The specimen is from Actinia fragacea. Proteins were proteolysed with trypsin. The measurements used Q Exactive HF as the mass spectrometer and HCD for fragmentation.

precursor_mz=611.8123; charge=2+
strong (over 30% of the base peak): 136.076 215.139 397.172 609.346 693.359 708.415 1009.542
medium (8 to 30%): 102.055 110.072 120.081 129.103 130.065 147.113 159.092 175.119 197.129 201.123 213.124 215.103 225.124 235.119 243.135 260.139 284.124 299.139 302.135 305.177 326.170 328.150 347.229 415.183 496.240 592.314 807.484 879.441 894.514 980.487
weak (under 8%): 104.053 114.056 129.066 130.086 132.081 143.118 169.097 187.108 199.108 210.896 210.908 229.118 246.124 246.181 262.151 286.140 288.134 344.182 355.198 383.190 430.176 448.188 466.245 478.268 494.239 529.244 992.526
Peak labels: 147.113: y1 +K, 246.181: y2 +V, 347.229: y3 +T, 478.268: y4 +M, 592.314: y5 +N, 693.359: y6 +T, 879.441: y7 +W, 980.487: y8 +T, 243.135: b2 +EL, 344.182: b3 +T, 129.103: y1-H2O, 130.086: y1-NH3, 225.124: b2-H2O, 326.170: b3-H2O, 102.055: a1, 215.139: a2, 448.188: int(TNMT), 104.053: immonium M, 159.092: immonium W
Candidate sequences:
  ELTWTNMTVK, very high, 99%
Molecular formula: C54H87N13O17S; Calculated mass: 1221.6064 Da; Error: +3.0 ppm; Neutral mass: 1221.610 Da